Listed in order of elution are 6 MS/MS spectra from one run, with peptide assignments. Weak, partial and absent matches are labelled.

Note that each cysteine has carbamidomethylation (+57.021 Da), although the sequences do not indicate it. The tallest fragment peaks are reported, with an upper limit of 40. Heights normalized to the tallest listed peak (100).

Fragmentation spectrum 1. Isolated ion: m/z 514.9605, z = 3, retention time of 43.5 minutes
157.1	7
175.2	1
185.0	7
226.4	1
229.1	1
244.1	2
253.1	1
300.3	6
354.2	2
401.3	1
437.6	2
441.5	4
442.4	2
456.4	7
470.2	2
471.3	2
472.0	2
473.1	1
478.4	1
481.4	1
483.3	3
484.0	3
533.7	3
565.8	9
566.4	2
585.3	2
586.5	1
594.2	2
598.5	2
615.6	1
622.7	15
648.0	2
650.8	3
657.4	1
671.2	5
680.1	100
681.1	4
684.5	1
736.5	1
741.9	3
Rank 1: ALDLTM[Oxidation]RQQILPK, 0.95
Peak identities: 157.1 a2, 185.0 b2, 244.1 y2, 300.3 b3, 565.8 y9++, 622.7 y10++, 680.1 y11++

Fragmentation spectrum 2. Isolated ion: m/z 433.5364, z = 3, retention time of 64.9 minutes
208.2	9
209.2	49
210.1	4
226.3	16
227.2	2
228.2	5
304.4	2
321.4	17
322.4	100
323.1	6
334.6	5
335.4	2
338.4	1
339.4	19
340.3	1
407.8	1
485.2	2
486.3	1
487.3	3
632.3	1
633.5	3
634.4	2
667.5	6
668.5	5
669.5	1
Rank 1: not identified

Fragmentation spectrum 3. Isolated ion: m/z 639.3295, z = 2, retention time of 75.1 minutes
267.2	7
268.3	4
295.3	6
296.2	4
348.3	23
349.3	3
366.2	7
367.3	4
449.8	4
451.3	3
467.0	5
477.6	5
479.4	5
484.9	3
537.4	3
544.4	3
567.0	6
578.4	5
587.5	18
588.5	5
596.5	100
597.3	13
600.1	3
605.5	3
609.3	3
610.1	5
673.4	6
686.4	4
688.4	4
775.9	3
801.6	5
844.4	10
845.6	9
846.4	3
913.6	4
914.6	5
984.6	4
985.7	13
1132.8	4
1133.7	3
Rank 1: not identified

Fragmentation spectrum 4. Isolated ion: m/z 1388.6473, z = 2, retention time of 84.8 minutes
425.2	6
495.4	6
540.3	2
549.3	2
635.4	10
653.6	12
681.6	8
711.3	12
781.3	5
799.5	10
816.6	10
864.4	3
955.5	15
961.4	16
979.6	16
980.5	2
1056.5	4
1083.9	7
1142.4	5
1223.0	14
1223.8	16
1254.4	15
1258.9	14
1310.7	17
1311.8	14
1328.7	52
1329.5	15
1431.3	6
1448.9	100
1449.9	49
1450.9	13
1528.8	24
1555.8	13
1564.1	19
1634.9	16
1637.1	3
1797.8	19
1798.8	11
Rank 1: ASPFHIYYYADPEGPLPFPYFER, 0.90
Peak identities: 540.3 b5, 635.4 b6-H2O, 653.6 b6, 711.3 y5, 799.5 b7-NH3, 816.6 b7, 955.5 y7, 961.4 b8-H2O, 979.6 b8, 980.5 b8 isotope, 1223.0 y10, 1310.7 b11-H2O, 1311.8 b11-H2O isotope, 1328.7 b11, 1329.5 b11 isotope, 1448.9 y12, 1449.9 y12 isotope, 1564.1 y13, 1634.9 y14, 1797.8 y15, 1798.8 y15 isotope

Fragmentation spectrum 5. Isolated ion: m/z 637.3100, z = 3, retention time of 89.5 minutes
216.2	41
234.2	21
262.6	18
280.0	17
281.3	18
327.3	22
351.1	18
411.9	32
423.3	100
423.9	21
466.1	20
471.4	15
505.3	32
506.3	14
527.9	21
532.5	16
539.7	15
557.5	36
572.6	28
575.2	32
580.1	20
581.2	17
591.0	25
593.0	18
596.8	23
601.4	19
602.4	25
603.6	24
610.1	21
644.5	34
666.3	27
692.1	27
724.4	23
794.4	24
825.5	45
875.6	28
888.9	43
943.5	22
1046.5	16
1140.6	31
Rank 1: no reliable match

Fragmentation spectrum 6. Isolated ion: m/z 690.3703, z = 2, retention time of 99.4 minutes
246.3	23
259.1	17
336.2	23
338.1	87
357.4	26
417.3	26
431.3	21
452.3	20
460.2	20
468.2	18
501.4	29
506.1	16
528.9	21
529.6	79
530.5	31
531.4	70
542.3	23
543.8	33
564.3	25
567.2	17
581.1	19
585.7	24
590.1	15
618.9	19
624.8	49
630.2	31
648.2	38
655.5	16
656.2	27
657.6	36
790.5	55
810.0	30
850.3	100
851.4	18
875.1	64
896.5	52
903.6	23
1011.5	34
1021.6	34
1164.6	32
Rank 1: unidentified

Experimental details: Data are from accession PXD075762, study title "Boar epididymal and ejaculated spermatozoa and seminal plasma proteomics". Source species: Sus scrofa domesticus. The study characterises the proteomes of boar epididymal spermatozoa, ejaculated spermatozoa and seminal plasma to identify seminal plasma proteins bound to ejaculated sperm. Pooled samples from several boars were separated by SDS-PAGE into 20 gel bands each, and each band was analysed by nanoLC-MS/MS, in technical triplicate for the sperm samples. SDS protein extraction, SDS-PAGE (4-20%) cut into 20 bands, in-gel digestion, C18 zip-tip cleanup; nanoLC (PepMap C18 50 cm, 90 min gradient) on LTQ Orbitrap Velos, positive DDA top-20 CID. The sample: strain: Pietrain; material: ejaculated spermatozoa; health: mature fertile; fraction: gel band 18; extract: SDS extraction, SDS-PAGE in-gel tryptic digest. Digest: trypsin. MS instrument: LTQ Orbitrap Velos | fragmentation: CID. Fragment masses are of low resolution, good to about 0.5 m/z.